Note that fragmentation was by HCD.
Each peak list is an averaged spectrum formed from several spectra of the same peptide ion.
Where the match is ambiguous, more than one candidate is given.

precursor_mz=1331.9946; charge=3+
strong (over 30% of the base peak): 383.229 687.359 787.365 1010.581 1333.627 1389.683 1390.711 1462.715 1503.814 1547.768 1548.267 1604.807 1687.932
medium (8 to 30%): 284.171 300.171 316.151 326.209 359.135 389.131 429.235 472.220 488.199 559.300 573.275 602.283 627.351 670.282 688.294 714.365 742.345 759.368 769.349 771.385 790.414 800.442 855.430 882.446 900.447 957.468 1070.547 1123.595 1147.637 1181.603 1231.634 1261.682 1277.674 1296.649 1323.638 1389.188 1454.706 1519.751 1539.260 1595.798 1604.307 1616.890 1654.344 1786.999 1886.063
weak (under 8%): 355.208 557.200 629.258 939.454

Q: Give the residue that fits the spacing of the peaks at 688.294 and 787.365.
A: A difference of 99.071 is observed; it matches valine (V), residue mass 99.068.

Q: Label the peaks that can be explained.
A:
284.171,y_2
355.208,y_3
559.300,y_5
687.359,y_7
800.442,y_8
1010.581,y_10
1147.637,y_11
1261.682,y_12
1390.711,y_13
1503.814,y_14
1616.890,y_15
1687.932,y_16
1786.999,y_17
1886.063,y_18
1123.595,y_21++
1231.634,y_23++
1389.188,y_26++
1462.715,y_27++
1547.768,y_29++
1604.307,y_30++
300.171,b_2
472.220,b_4
573.275,b_5
688.294,b_6
787.365,b_7
900.447,b_8
957.468,b_9
1070.547,b_10
1539.260,y_29-NH3++
1595.798,y_30-NH3++
670.282,b_6-H2O
769.349,b_7-H2O
882.446,b_8-H2O
939.454,b_9-H2O
759.368,a_7
316.151,int. TDV
359.135,int. WGD
389.131,int. GDTD
429.235,int. TDVI
1389.683,y_26++ iso1
1548.267,y_29++ iso1
1604.807,y_30++ iso1

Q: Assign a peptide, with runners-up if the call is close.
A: LWGDTDVIGLFDAETDMNDVVAILENHPLLGAGFAHK (firm, 99%)

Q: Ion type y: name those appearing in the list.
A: y2, y3, y5, y7, y8, y10, y11, y12, y13, y14, y15, y16, y17, y18, y21, y23, y26, y27, y29 and y30.